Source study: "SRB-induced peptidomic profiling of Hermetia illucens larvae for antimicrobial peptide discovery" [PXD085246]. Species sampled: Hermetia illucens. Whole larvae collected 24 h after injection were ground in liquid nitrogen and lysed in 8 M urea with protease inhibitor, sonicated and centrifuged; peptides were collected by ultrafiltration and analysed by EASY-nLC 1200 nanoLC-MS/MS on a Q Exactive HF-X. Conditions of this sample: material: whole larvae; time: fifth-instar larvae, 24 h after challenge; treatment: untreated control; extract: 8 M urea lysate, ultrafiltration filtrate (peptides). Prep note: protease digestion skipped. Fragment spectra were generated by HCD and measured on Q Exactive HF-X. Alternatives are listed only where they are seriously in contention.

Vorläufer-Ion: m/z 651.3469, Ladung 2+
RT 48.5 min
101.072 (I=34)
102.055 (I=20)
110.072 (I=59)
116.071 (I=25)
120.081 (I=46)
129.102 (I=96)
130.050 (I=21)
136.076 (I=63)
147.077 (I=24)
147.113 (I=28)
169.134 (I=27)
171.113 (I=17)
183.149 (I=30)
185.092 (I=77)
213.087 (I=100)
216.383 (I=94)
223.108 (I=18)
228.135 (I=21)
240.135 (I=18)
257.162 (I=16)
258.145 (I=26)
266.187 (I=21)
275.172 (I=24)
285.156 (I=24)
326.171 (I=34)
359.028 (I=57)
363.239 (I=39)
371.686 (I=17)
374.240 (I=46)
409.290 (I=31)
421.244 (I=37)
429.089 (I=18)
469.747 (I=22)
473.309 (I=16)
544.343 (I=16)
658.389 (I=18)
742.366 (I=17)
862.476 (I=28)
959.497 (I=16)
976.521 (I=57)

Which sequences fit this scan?
DPINGFNAVVQK
Conf.: confident, 99%
Next best: -

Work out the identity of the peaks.
* 101.072 = immonium Q
* 120.081 = immonium F
* 129.102 = y1-H2O
* 147.113 = y1
* 185.092 = a2
* 213.087 = b2
* 257.162 = y2-H2O
* 258.145 = y2-NH3
* 275.172 = y2
* 285.156 = ING internal
* 326.171 = b3
* 374.240 = y3
* 473.309 = y4
* 544.343 = y5
* 658.389 = y6
* 862.476 = y8
* 959.497 = y9-NH3
* 976.521 = y9

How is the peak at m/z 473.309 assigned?
mz=473.309; ion=y4; description=the last 4 residues (VVQK), charge 1+

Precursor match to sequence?
The error is +1.3 ppm, given a calculated m/z of 651.3461.

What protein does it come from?
Larval cuticle protein A2B (HERILL_LOCUS6310, A0A7R8YT67), residues 185 to 196.

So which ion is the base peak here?
It is b2 at m/z 213.087: the first 2 residues (DP), charge 1+.